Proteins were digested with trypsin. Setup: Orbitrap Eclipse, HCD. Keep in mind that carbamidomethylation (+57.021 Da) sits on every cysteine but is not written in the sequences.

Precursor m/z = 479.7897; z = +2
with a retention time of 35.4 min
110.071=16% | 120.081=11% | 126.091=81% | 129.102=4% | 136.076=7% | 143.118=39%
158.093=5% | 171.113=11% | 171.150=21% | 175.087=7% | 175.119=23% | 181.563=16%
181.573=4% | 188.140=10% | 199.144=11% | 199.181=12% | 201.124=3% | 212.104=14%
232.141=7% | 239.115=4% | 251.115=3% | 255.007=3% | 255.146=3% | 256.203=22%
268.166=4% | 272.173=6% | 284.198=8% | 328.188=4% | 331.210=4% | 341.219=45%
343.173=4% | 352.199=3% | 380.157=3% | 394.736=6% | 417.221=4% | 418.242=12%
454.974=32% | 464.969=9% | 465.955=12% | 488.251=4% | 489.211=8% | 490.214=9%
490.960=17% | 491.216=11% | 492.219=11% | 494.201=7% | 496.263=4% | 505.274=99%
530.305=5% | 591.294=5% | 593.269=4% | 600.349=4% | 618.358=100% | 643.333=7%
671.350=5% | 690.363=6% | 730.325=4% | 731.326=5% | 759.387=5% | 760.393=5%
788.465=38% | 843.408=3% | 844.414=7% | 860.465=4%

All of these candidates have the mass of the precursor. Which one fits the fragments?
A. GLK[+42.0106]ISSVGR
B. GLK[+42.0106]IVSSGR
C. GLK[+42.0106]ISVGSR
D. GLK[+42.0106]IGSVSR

(A)
The counts of b and y ions that match are 10 for A, 8 for B, 8 for C and 7 for D.

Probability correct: 99%
Annotation:
  126.091 immonium K(ac)-NH3
  143.118 a2
  158.093 y1-NH3
  171.113 b2
  175.119 y1
  201.124 IS internal
  232.141 y2
  256.203 LK[+42.0106]-CO internal
  284.198 LK[+42.0106] internal
  331.210 y3
  341.219 b3
  394.736 y7(2+)
  418.242 y4
  488.251 y5-NH3
  505.274 y5
  600.349 y6-H2O
  618.358 y6
  788.465 y7